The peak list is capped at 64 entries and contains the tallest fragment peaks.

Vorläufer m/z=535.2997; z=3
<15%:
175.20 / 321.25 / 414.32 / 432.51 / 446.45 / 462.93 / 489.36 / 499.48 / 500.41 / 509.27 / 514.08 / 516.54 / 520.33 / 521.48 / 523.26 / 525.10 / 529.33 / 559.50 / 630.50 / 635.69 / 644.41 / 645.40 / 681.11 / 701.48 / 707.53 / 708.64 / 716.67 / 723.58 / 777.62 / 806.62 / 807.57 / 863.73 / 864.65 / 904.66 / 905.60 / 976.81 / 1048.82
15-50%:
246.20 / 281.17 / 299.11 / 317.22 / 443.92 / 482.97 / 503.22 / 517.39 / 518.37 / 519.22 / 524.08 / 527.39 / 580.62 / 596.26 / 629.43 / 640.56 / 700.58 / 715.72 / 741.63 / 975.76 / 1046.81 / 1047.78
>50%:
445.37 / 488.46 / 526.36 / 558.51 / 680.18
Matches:
* AGADVILTYAALQAAR, 0.99
Modified residues: none; Calculated monoisotopic mass: 1602.8730 Da; Precursor error: +2.7 ppm; Bonds covered: 10 of 15; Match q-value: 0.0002; Measured neutral mass: 1602.877 Da
Labelled peaks: y1 (175.20); y2 (246.20); y3 (317.22); b5 (414.32); y8++ (432.51); b9-H2O++ (443.92); y4 (445.37); y4 isotope (446.45); y9++ (482.97); b10++ (488.46); a6 (499.48); b11++ (524.08); y5 (558.51); y5 isotope (559.50); b12++ (580.62); y11++ (596.26); y6 (629.43); y6 isotope (630.50); b13-H2O++ (635.69); b7 (640.56); b13++ (644.41); b14++ (680.18); y7 (700.58); y7 isotope (701.48); b15++ (715.72); b8-H2O (723.58); b8 (741.63); y8 (863.73); b9 (904.66); b9 isotope (905.60); b10 (975.76); b10 isotope (976.81); b11 (1046.81); b11 isotope (1047.78)

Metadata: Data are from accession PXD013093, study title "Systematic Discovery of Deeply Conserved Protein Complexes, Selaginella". Organism: Selaginella moellendorffii. Sample conditions: run type: fraction series; material: green tissue; extract: native protein extract, size exclusion chromatography; fraction: SEC fraction 12. The enzyme used for digestion was trypsin. Source instrument: Orbitrap Fusion Lumos. Fragments were measured at unit resolution, so match them within 0.5 m/z.